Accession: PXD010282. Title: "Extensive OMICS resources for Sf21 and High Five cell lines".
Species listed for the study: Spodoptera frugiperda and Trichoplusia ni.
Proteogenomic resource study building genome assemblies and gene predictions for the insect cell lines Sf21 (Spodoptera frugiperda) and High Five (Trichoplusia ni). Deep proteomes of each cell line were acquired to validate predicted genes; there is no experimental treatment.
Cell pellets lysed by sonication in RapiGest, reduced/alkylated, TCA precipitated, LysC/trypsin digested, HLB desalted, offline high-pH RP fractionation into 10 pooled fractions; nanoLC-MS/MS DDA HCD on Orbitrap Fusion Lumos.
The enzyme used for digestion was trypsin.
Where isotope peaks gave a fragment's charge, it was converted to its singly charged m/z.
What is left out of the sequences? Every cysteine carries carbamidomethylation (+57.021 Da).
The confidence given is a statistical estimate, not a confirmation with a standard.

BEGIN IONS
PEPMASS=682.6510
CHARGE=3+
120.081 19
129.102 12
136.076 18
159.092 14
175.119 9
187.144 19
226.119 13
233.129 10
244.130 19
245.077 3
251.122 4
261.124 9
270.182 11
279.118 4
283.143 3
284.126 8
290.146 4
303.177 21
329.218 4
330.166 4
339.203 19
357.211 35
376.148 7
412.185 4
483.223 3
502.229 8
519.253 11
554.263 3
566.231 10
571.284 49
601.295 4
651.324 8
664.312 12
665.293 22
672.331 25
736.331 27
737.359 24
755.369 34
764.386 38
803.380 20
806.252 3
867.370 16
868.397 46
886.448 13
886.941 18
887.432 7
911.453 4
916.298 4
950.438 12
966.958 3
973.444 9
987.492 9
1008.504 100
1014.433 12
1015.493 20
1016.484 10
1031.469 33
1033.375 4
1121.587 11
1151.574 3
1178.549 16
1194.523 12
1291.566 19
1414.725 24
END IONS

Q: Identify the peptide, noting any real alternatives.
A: REGIDPSPYYWYTDQR (confidence 99%)

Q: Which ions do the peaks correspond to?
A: [(136.076, "Imm-Y"), (159.092, "Imm-W"), (175.119, "y1"), (251.122, "y4-H2O++"), (303.177, "y2"), (502.229, "y4-NH3"), (519.253, "y4"), (554.263, "b5-NH3"), (571.284, "b5"), (664.312, "y5-H2O"), (665.293, "y5-NH3"), (737.359, "b7-H2O"), (755.369, "b7"), (868.397, "y6"), (987.492, "a9"), (1014.433, "y7-NH3"), (1015.493, "b9"), (1031.469, "y7"), (1178.549, "b10"), (1194.523, "y8"), (1291.566, "y9")]

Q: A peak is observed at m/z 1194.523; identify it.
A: The peak at m/z 1194.523 is y8: the last 8 residues (YYWYTDQR), charge 1+.

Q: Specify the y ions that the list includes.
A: y1, y2, y4, y6, y7, y8 and y9.